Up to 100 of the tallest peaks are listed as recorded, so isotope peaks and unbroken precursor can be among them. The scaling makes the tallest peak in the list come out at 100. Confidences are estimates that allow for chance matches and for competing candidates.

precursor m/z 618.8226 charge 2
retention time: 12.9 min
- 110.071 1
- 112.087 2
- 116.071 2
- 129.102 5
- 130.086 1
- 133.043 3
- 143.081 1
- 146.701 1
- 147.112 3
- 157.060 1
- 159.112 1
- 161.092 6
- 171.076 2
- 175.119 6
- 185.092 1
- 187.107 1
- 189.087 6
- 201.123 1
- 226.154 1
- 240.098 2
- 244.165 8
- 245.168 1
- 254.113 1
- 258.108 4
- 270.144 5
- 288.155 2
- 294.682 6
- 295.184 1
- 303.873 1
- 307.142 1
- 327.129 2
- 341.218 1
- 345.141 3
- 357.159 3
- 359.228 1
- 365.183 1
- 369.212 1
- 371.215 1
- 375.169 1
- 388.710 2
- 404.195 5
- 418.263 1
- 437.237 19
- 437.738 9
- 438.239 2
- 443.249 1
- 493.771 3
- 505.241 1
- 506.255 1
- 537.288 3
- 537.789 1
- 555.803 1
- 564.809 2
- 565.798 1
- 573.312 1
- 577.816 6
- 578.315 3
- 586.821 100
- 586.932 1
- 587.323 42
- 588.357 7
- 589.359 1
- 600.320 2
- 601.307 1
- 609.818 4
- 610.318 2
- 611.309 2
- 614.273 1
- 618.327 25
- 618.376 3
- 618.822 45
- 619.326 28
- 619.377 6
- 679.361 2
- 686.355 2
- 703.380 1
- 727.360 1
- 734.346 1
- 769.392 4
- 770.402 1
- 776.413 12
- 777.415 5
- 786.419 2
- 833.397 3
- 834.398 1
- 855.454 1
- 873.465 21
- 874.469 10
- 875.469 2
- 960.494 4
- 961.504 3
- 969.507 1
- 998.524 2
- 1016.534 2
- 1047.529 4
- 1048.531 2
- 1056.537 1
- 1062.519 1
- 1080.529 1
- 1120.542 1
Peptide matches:
#1 VSTVM[+15.9949]DTVGRR - 90%
Modifications: oxidation on M5 | Monoisotopic mass: 1235.6292 Da | Error: +1.2 ppm | Cleavages seen: 5 of 10 | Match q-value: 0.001 | Source protein: Complex I assembly factor ACAD9, mitochondrial (ACAD9, Q9H845) | Location: 460-470 | Stretches of unproven order: V1-S2, V4-M5, T7-R10
Ion assignments: precursor-CH4SO++ 586.821, precursor++ 618.822, precursor-CH4SO++ iso1 587.323, precursor++ iso1 619.326, y5 588.357, y1 175.119, y5++ 294.682, b3-H2O 270.144, precursor-H2O++ 609.818, y7-NH3 833.397, precursor-H2O++ iso1 610.318, y6-NH3 686.355, b10-CH4SO 998.524, y7-CH4SO 786.419, b3 288.155, imm(R-NH3) 112.087, b4-H2O 369.212, b2 187.107, y6 703.380, b10 1062.519, a2 159.112, y3-NH3 371.215, y5++ iso1 295.184, y10-NH3 1120.542, y7-NH3 iso1 834.398, y5 iso1 589.359
Likely co-fragmented peptide: TSSSPPSSSASLK/2 at m/z 618.31, with y1 147.112, b2 189.087, y4 418.263, y7 679.361, y8 776.413, y9 873.465, y10 960.494, y11 1047.529

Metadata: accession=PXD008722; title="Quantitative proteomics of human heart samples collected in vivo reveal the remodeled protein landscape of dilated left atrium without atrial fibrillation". This one is from Homo sapiens. The peptides come from proteins digested with trypsin. Instrument used: Q Exactive. Fragmentation used: HCD.